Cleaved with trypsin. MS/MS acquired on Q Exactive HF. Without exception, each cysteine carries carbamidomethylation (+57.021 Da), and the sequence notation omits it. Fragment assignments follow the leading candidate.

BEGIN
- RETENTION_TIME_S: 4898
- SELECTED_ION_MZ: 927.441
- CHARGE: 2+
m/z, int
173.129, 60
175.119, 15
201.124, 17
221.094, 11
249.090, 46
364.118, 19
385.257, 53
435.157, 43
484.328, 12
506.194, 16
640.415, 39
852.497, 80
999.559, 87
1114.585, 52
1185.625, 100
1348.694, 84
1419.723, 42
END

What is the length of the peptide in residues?
17 residues.

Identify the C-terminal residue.
Arginine, written R.

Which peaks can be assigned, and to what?
175.119: y1 +R, 385.257: y3 +PL, 484.328: y4 +V, 640.415: y6 +GV, 852.497: y8 +PD, 999.559: y9 +F, 1114.585: y10 +D, 1185.625: y11 +A, 1348.694: y12 +Y, 1419.723: y13 +A, 249.090: b2 +M(ox)T, 364.118: b3 +D, 435.157: b4 +A, 506.194: b5 +A, 221.094: a2

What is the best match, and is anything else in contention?
M(ox)TDAAYADFPDGVVPLR
Chance of being right: 99%